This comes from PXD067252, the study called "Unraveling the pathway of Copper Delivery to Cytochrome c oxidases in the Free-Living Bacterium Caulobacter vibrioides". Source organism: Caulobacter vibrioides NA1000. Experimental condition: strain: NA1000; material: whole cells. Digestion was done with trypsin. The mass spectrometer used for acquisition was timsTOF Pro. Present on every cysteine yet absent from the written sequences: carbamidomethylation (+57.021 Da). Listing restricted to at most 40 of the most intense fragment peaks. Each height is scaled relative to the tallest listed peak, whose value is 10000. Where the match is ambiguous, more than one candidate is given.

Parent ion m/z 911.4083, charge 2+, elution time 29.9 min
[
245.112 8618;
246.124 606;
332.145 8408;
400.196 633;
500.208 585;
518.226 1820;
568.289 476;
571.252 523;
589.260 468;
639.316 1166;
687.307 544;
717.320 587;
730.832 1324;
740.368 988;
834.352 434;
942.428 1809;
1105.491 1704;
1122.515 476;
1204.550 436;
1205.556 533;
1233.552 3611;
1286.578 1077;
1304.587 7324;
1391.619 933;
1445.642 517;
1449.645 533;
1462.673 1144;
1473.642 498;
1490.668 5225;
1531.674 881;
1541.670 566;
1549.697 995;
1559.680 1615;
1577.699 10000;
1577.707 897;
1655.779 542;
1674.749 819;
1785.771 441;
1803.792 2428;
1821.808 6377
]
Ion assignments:
mz,ion
245.112,y2
332.145,y3
400.196,b4
518.226,y4
568.289,b6
571.252,y5-H2O
589.260,y5
639.316,b7
717.320,y6
740.368,b8
942.428,b10
1105.491,b11
1205.556,a12
1233.552,b12
1286.578,b13-H2O
1304.587,b13
1462.673,a14
1473.642,b14-NH3
1490.668,b14
1549.697,a15
1559.680,b15-H2O
1577.699,b15
1674.749,b16
1821.808,precursor
Match: GGERPAATSDYQAWSPE
How sure: 99%
Elemental formula: C78H112N22O29
Calculated monoisotopic mass: 1820.7966 Da
Error: +3.0 ppm
Neutral mass: 1820.802 Da